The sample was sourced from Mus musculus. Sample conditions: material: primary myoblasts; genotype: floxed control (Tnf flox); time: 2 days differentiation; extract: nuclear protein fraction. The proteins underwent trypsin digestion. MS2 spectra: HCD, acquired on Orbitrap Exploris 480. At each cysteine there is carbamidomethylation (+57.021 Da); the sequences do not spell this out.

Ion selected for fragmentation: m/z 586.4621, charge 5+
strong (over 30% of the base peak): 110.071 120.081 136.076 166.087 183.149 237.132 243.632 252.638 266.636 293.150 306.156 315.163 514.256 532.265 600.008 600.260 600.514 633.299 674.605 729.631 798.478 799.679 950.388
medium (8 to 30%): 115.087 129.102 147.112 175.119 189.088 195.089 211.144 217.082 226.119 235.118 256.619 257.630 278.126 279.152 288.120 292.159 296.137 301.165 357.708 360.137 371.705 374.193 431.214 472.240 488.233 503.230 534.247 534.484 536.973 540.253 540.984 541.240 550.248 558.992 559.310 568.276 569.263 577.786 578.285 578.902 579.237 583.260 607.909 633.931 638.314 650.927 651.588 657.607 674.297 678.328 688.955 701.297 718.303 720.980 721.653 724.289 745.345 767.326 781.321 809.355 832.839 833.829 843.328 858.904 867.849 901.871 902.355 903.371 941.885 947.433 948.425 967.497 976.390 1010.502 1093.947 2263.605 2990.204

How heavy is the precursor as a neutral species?
Result 2927.274 Da; calc: (m/z − 1.00728) × 5.

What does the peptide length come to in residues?
Number of residues: 26.

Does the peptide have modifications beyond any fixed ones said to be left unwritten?
None to report.

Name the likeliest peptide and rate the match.
VHHGTPLSEAPHDDAHGNFQYDHEAF
Probability: 0.99

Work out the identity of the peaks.
110.071 -> imm(H), 120.081 -> imm(F), 136.076 -> imm(Y), 166.087 -> y1, 237.132 -> b2, 257.630 -> b5-H2O++, 266.636 -> b5++, 278.126 -> internal HGT-H2O, 288.120 -> internal SEA, 296.137 -> internal HGT, 306.156 -> b6-H2O++, 315.163 -> b6++, 371.705 -> b7++, 374.193 -> b3, 431.214 -> b4, 503.230 -> y4, 514.256 -> b5-H2O, 532.265 -> b5, 633.931 -> y16+++, 657.607 -> y17+++, 718.303 -> y12++, 729.631 -> y19+++, 767.326 -> y20+++, 781.321 -> y6, 799.679 -> y21+++, 809.355 -> b22+++, 901.871 -> y15++, 941.885 -> y16-NH3++, 950.388 -> y16++, 1093.947 -> y19++

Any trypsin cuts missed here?
No, none.

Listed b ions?
b2, b3, b4, b5, b6, b7 and b22.

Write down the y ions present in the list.
y1, y4, y6, y12, y15, y16, y17, y19, y20 and y21.

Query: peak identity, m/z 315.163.
The peak at m/z 315.163 belongs to b6++, i.e. the first 6 residues (VHHGTP), charge 2+.